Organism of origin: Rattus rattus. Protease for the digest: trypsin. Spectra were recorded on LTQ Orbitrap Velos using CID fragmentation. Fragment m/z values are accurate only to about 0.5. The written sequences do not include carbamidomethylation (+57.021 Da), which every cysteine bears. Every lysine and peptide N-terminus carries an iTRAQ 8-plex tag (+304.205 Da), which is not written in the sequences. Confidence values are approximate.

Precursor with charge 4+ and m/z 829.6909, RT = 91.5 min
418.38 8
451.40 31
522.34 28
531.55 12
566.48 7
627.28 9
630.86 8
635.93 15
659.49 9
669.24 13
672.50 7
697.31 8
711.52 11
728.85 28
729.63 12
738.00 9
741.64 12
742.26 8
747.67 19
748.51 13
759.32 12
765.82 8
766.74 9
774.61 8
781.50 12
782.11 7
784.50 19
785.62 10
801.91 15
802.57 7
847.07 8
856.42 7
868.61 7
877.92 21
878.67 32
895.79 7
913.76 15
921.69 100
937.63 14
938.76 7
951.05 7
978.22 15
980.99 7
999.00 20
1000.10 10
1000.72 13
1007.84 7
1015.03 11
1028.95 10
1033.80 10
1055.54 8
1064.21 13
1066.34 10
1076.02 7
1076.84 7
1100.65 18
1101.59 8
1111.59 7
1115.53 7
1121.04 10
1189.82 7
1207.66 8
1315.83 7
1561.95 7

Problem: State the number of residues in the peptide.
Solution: Number of residues: 22.

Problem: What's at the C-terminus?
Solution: Lysine (K)

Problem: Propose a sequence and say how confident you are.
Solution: IIQDYYCTLSPLQVQLYEDFAK [0.99]

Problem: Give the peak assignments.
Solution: 418.38 -> b1, 451.40 -> y1, 522.34 -> y2, 531.55 -> b2, 659.49 -> b3, 669.24 -> y3, 774.61 -> b4, 784.50 -> y4, 785.62 -> y4 13C, 913.76 -> y5, 921.69 -> y13(2+), 937.63 -> b5, 938.76 -> b5 13C, 978.22 -> y14(2+), 1028.95 -> y15(2+), 1064.21 -> b15(2+), 1076.84 -> y6, 1100.65 -> b6, 1101.59 -> b6 13C, 1111.59 -> b16-H2O(2+), 1121.04 -> b16(2+), 1189.82 -> y7, 1561.95 -> b10

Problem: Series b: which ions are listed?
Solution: b1, b2, b3, b4, b5, b6, b10, b15 and b16.

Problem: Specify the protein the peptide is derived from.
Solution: B-TFIID TATA-box binding protein associated factor 1 (Btaf1, F1LW16, Rattus norvegicus), residues 1522 to 1543 (not unique: other genes encoding it, 1).